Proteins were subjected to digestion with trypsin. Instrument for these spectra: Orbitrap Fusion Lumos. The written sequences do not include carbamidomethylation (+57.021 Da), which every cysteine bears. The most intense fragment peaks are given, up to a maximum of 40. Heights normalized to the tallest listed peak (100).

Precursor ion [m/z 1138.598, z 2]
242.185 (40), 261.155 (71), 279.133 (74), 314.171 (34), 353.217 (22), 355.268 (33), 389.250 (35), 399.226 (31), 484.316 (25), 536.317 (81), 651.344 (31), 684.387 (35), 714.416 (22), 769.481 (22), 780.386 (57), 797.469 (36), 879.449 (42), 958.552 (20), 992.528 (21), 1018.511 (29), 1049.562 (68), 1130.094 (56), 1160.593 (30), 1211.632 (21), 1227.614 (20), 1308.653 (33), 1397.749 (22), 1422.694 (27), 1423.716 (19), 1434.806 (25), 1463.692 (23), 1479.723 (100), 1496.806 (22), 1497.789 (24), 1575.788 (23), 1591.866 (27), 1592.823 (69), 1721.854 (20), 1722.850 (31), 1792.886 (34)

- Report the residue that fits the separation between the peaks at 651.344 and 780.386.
  Gap: 129.042 | Match: glutamate (E) | Residue mass: 129.043

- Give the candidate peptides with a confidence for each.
    LKLEAELGNMQGLVEDFKNK (confident, 99%)

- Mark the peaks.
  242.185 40 b2+
261.155 71 y2+
279.133 74 ?
314.171 34 internal LEA
353.217 22 ?
355.268 33 b3+
389.250 35 y3+
399.226 31 internal GLVE
484.316 25 b4+
536.317 81 y4+
651.344 31 y5+
684.387 35 b6+
714.416 22 ?
769.481 22 a7+
780.386 57 y6+
797.469 36 b7+
879.449 42 y7+
958.552 20 ?
992.528 21 y8+
1018.511 29 ?
1049.562 68 y9+
1130.094 56 prec-NH3++
1160.593 30 y10-NH3+
1211.632 21 ?
1227.614 20 ?
1308.653 33 y11+
1397.749 22 b13+
1422.694 27 y12+
1423.716 19 ?
1434.806 25 ?
1463.692 23 ?
1479.723 100 y13+
1496.806 22 b14+
1497.789 24 ?
1575.788 23 y14-NH3+
1591.866 27 ?
1592.823 69 y14+
1721.854 20 y15+
1722.850 31 b16-H2O+
1792.886 34 y16+

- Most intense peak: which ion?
  The ion observed at m/z 1479.723 is y13+. It represents the last 13 residues (GNMQGLVEDFKNK), charge 1+.

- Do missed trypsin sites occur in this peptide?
  Missed after K2 and K18; count 2.